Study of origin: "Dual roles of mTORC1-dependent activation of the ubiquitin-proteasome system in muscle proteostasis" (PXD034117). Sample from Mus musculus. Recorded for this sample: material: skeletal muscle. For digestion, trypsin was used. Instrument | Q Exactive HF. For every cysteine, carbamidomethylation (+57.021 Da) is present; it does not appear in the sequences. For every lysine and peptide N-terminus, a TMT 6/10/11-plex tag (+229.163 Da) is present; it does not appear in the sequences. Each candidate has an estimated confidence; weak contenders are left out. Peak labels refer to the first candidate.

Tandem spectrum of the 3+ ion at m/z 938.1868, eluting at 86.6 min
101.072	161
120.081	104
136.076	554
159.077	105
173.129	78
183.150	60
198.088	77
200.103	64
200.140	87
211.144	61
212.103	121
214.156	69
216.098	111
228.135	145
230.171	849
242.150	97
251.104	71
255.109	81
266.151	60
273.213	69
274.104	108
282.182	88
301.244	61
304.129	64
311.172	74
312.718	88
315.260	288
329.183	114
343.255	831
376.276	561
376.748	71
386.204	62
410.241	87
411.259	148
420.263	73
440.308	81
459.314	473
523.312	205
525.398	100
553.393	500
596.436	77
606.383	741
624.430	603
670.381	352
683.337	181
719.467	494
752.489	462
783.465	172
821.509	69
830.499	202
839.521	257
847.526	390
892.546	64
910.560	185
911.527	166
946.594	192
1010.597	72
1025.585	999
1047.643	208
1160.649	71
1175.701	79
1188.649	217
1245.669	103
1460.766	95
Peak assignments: imm(Q) (101.072), imm(F) (120.081), imm(Y) (136.076), SA internal (159.077), PL-CO internal (183.150), QS-H2O internal (198.088), AQ internal (200.103), NL-CO internal (200.140), PL internal (211.144), LQ-CO internal (214.156), QS internal (216.098), NL internal (228.135), whole tag (230.171), LQ internal (242.150), SAD internal (274.104), PLA internal (282.182), TNL-H2O internal (311.172), a_1 (315.260), TNL internal (329.183), b_1 (343.255), y_1 (376.276), GTNL internal (386.204), PLAQ internal (410.241), b_2 (440.308), y_2-CH4SO (459.314), y_2 (523.312), a_3 (525.398), b_3 (553.393), a_4 (596.436), y_3-CH4SO (606.383), b_4 (624.430), y_3 (670.381), y_4-CH4SO (719.467), b_5 (752.489), y_4 (783.465), b_6-H2O (821.509), b_6 (839.521), y_5-CH4SO (847.526), b_7-H2O (892.546), b_7 (910.560), y_5 (911.527), y_6-CH4SO (946.594), y_6 (1010.597), b_8 (1025.585), y_7-CH4SO (1047.643), a_9 (1160.649), y_8-CH4SO (1175.701), b_9 (1188.649), b_10 (1245.669), b_12 (1460.766)
Putative peptide: LPLAQSADYGTNLQTVQLFM(+15.99)K [very strong, 99%]
Modified residues: oxidation on M20; Molecular formula: C121[13C]8H208N28[15N]2O37S; Calculated mass: 2811.5246 Da; Precursor mass error: +4.9 ppm; Explained intensity: 90%; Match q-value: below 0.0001; Organism: Mus musculus; Residues whose order the peaks leave open: T11-N12, L13-T15